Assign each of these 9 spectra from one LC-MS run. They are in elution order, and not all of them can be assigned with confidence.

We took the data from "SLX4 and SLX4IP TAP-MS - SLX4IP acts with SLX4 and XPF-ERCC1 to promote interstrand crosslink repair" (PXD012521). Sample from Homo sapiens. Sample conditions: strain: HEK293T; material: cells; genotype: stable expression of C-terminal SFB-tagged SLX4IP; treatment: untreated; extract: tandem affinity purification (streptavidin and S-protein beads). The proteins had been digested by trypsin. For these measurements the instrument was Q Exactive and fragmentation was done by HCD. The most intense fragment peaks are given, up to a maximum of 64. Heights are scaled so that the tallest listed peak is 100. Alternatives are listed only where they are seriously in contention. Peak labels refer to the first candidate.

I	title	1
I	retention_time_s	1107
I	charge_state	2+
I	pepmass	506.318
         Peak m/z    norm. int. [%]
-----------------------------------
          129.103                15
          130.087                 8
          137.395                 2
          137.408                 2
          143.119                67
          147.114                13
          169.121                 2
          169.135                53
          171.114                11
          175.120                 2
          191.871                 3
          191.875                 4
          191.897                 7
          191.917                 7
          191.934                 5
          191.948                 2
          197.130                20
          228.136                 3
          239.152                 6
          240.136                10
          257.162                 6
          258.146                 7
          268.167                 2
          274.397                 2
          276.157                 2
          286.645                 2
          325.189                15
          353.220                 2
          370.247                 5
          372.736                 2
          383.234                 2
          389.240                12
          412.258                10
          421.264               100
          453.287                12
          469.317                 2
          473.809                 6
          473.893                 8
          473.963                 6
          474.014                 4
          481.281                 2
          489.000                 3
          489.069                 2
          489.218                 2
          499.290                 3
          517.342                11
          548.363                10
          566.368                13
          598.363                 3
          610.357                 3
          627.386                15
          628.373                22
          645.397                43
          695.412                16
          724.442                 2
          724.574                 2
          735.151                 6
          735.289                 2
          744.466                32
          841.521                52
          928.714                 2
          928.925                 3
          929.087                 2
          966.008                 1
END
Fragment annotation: {"147.114": "y1", "276.157": "y2", "389.240": "y3", "517.342": "y4", "645.397": "y5", "744.466": "y6", "372.736": "y6^2", "841.521": "y7", "421.264": "y7^2", "171.114": "b2", "268.167": "b3", "129.103": "y1-18", "130.087": "y1-17", "258.146": "y2-18", "627.386": "y5-18", "628.373": "y5-17", "412.258": "y7-18^2", "143.119": "a2", "169.135": "int(PV-28)", "197.130": "int(PV)", "228.136": "int(VQ)", "257.162": "int(QK)", "325.189": "int(PVQ)", "370.247": "int(QKL)", "453.287": "int(PVQK)", "469.317": "int(VQKL)", "499.290": "int(QKLE)", "566.368": "int(PVQKL)", "695.412": "int(PVQKLE)"}
Top hit: GLPVQKLEK (prob. 99%)

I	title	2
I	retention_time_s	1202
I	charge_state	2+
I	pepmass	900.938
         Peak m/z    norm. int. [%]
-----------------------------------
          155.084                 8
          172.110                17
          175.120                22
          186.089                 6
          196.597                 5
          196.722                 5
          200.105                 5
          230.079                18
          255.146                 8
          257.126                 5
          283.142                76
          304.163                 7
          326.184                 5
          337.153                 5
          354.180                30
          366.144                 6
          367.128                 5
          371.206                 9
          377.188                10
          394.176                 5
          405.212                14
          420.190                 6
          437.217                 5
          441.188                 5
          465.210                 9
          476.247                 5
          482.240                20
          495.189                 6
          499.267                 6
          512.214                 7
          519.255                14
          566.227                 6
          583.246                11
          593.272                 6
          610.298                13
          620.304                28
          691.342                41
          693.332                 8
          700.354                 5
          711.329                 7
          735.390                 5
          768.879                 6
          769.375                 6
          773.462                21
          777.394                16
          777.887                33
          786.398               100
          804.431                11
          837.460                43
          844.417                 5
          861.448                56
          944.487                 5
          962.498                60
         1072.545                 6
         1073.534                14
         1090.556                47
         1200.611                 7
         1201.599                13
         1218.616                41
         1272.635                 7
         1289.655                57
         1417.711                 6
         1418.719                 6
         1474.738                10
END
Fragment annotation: {"175.120": "y1", "304.163": "y2", "405.212": "y3", "519.255": "y4", "620.304": "y5", "691.342": "y6", "804.431": "y7", "861.448": "y8", "962.498": "y9", "1090.556": "y10", "1218.616": "y11", "1289.655": "y12", "1417.711": "y13", "1474.738": "y14", "786.398": "y15^2", "230.079": "b2", "512.214": "b5", "583.246": "b6", "844.417": "y8-17", "944.487": "y9-18", "1072.545": "y10-18", "1073.534": "y10-17", "1200.611": "y11-18", "1201.599": "y11-17", "1272.635": "y12-17", "700.354": "y13-18^2", "777.394": "y15-18^2", "777.887": "y15-17^2", "366.144": "b4-18", "367.128": "b4-17", "495.189": "b5-17", "566.227": "b6-17", "155.084": "int(PG)", "172.110": "int(QA-28)", "186.089": "int(GQ)", "200.105": "int(QA)", "257.126": "int(QQ)", "283.142": "int(PGQ)", "354.180": "int(PGQA)", "482.240": "int(PGQAQ)", "610.298": "int(PGQAQQ)", "1418.719": "y13+i"}
Top hit: NN[Deamidated]PGQAQQTGLATNTER (prob. 80%) / N[Deamidated]NPGQAQQTGLATNTER (prob. 20%)
Localization is not certain.

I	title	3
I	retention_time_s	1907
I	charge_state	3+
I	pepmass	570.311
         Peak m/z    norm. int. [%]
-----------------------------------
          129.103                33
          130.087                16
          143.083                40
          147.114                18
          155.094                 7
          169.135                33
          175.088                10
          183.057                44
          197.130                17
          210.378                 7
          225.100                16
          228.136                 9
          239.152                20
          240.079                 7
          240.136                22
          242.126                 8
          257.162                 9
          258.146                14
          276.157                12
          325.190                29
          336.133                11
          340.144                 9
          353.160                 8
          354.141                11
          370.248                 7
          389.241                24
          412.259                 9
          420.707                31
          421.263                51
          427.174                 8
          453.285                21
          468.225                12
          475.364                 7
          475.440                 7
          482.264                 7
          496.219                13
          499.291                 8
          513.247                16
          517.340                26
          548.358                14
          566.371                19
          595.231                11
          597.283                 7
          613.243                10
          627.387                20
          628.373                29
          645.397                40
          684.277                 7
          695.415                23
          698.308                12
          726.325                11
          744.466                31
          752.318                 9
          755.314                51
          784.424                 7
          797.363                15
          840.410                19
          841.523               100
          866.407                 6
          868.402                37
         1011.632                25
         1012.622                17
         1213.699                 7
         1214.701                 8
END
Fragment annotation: {"147.114": "y1", "276.157": "y2", "389.241": "y3", "517.340": "y4", "645.397": "y5", "744.466": "y6", "841.523": "y7", "421.263": "y7^2", "1011.632": "y9", "1213.699": "y10", "143.083": "b2", "496.219": "b5", "755.314": "b7", "868.402": "b8", "129.103": "y1-18", "130.087": "y1-17", "258.146": "y2-18", "627.387": "y5-18", "628.373": "y5-17", "412.259": "y7-18^2", "468.225": "a5", "840.410": "a8", "169.135": "int(PV-28)", "197.130": "int(PV)", "225.100": "int(SH)", "228.136": "int(VQ)", "257.162": "int(QK)", "325.190": "int(PVQ)", "336.133": "int(ESH-18)", "340.144": "int(HW[Oxidation])", "354.141": "int(ESH)", "370.248": "int(QKL)", "427.174": "int(SHW[Oxidation])", "453.285": "int(PVQK)", "499.291": "int(QKLE)", "566.371": "int(PVQKL)", "695.415": "int(PVQKLE)", "1214.701": "y10+i"}
Top hit: AAESHW[Oxidation]GLPVQKLEK (prob. 90%)

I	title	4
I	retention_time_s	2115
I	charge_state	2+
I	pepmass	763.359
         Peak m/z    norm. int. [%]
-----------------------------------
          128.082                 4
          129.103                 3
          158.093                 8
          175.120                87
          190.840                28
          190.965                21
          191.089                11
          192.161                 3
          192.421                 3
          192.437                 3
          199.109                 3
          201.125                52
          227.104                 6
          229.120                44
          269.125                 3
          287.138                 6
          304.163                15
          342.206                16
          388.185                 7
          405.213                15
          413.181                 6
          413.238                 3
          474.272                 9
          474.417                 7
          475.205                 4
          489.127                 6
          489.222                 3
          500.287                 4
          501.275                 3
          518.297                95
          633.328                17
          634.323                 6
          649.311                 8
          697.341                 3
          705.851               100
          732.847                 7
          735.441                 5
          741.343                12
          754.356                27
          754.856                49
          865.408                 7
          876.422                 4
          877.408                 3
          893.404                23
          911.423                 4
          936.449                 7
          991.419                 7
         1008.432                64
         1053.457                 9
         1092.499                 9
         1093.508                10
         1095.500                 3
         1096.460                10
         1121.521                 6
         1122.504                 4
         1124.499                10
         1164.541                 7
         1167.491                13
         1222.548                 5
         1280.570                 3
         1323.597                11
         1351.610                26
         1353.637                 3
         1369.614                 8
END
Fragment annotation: -
Top hit: unidentified

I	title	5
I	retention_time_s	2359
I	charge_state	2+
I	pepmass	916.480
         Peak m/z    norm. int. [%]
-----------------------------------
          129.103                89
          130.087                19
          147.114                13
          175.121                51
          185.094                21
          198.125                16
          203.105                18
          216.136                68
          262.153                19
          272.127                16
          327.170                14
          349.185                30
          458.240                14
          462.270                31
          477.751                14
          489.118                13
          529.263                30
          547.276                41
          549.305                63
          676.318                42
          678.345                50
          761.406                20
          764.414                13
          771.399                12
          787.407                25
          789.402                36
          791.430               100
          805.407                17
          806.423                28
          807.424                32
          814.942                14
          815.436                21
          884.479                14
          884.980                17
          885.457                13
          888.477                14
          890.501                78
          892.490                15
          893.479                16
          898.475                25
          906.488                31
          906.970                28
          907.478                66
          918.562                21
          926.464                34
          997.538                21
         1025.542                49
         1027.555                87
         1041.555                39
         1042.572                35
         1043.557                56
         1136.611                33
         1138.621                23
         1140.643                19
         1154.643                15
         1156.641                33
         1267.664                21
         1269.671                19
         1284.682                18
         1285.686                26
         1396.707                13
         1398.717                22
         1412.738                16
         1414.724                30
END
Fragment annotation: {"175.121": "y1", "262.153": "y2", "349.185": "y3", "462.270": "y4", "549.305": "y5", "678.345": "y6", "791.430": "y7", "890.501": "y8", "1043.557": "y9", "1156.641": "y10", "1285.686": "y11", "1414.724": "y12", "815.436": "y14^2", "203.105": "b2", "547.276": "b5", "676.318": "b6", "789.402": "b7", "1025.542": "y9-18", "1138.621": "y10-18", "1267.664": "y11-18", "1396.707": "y12-18", "806.423": "y14-18^2", "185.094": "b2-18", "272.127": "b3-18", "529.263": "b5-18", "771.399": "b7-18", "1136.611": "b10-18", "761.406": "a7", "907.478": "parent-18^2", "198.125": "int(SK-18)", "216.136": "int(SK)"}
Top hit: TTSKEELH[Oxidation]VLESLSSR (prob. 60%)

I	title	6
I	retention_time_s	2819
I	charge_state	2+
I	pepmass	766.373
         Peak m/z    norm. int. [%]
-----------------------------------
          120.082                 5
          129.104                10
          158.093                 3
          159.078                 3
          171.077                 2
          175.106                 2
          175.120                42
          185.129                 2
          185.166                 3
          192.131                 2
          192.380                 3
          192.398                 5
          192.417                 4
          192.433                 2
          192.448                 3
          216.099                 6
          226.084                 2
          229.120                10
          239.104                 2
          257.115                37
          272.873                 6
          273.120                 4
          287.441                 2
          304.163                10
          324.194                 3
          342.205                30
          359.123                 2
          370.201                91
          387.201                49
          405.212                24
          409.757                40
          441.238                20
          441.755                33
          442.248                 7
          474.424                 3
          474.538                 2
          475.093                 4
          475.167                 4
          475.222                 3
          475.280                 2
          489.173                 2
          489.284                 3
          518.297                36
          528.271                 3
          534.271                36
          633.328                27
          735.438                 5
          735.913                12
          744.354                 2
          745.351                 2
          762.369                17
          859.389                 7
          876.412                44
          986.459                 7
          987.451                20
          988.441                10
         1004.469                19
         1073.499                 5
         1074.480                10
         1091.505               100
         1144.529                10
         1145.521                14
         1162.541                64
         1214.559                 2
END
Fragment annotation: {"175.120": "y1", "304.163": "y2", "405.212": "y3", "518.297": "y4", "633.328": "y5", "762.369": "y6", "876.412": "y7", "1004.469": "y8", "1091.505": "y9", "1162.541": "y10", "257.115": "b2", "370.201": "b3", "441.238": "b4", "528.271": "b5", "158.093": "y1-17", "387.201": "y3-18", "744.354": "y6-18", "859.389": "y7-17", "986.459": "y8-18", "987.451": "y8-17", "1073.499": "y9-18", "1074.480": "y9-17", "1144.529": "y10-18", "1145.521": "y10-17", "239.104": "b2-18", "229.120": "a2", "342.205": "a3", "159.078": "int(AS)", "185.129": "int(LA)", "216.099": "int(SQ)", "359.123": "int(NED)"}
Top hit: [Formyl]-DLLASQNEDLTER (prob. 90%)

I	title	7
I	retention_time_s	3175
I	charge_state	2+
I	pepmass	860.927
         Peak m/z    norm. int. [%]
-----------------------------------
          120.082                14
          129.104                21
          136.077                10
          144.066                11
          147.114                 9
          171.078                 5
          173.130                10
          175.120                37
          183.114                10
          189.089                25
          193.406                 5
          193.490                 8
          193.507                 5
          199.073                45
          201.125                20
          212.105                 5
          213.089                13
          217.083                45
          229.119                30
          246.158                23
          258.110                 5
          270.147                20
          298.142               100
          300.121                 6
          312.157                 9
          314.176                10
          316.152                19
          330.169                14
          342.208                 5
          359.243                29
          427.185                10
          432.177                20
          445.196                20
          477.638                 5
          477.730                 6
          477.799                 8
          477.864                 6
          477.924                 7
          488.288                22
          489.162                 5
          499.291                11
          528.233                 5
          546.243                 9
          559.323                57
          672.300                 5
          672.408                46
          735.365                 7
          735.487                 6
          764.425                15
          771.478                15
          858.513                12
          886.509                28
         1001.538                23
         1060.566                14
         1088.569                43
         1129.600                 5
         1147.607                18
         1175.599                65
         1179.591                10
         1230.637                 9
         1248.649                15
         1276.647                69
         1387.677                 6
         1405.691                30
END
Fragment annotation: {"175.120": "y1", "246.158": "y2", "359.243": "y3", "488.288": "y4", "559.323": "y5", "672.408": "y6", "771.478": "y7", "886.509": "y8", "1001.538": "y9", "1088.569": "y10", "1175.599": "y11", "1276.647": "y12", "1405.691": "y13", "217.083": "b2", "316.152": "b3", "445.196": "b4", "546.243": "b5", "1387.677": "y13-18", "199.073": "b2-18", "298.142": "b3-18", "427.185": "b4-18", "528.233": "b5-18", "189.089": "a2", "173.130": "int(TV-28)", "183.114": "int(TV-18)", "201.125": "int(TV)", "229.119": "int(VE)", "312.157": "int(TVE-18)", "314.176": "int(IAE)", "330.169": "int(TVE)"}
Top hit: DTVETSSDS[Formyl]VIAEIAR (prob. 85%)

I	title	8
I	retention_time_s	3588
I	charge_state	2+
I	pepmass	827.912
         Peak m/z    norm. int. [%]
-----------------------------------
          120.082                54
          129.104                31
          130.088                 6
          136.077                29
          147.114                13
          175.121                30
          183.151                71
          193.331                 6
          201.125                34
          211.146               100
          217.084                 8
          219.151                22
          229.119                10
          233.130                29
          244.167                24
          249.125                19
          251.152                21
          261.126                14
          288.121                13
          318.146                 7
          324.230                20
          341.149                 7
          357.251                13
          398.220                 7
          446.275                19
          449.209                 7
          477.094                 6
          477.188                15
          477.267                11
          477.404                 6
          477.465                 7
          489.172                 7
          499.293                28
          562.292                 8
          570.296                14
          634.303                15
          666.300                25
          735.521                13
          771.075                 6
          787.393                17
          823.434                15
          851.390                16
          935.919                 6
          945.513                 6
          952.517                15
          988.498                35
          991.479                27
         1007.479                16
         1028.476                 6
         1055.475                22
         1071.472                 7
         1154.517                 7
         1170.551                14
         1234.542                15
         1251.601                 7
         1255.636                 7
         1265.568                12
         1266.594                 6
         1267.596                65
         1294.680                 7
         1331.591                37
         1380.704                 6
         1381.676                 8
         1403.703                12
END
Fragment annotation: {"175.121": "y1", "1071.472": "y9", "1234.542": "y10", "1331.591": "y11", "666.300": "y11^2", "211.146": "b2", "324.230": "b3", "183.151": "a2", "318.146": "int(PYG)", "120.082": "imm F", "136.077": "imm Y"}
Top hit: LPLPYGFSAM[Dioxidation]QGWR (prob. 25%) / LPLPYGFSAMQGW[Dioxidation]R (prob. 10%)
Localization is not certain.

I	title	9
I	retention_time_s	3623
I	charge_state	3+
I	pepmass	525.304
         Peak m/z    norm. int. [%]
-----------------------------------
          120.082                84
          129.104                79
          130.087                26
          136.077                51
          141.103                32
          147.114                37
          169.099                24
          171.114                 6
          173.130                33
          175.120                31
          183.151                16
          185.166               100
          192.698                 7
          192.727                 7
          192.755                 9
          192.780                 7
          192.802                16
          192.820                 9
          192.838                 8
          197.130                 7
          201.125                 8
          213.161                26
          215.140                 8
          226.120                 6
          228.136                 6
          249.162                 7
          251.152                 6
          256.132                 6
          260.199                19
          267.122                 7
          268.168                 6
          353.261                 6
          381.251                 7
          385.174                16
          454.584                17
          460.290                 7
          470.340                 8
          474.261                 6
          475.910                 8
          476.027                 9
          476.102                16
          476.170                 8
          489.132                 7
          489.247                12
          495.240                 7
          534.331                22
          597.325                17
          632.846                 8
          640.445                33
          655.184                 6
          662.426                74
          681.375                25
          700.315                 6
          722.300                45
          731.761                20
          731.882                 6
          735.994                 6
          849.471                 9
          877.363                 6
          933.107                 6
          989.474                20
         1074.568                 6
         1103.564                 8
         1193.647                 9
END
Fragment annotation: {"147.114": "y1", "260.199": "y2", "640.445": "y6", "1193.647": "y11", "632.846": "y12^2", "681.375": "y13^2", "454.584": "y13^3", "213.161": "b2", "381.251": "b4", "597.325": "b6", "129.104": "y1-18", "130.087": "y1-17", "185.166": "a2", "256.132": "int(PAS)", "268.168": "int(PGL)", "385.174": "int(PASE)"}
Top hit: VLPASELSDPGLLLK, carrying a sodium ion in place of a proton (+21.982 Da) at an undetermined site (prob. 90%)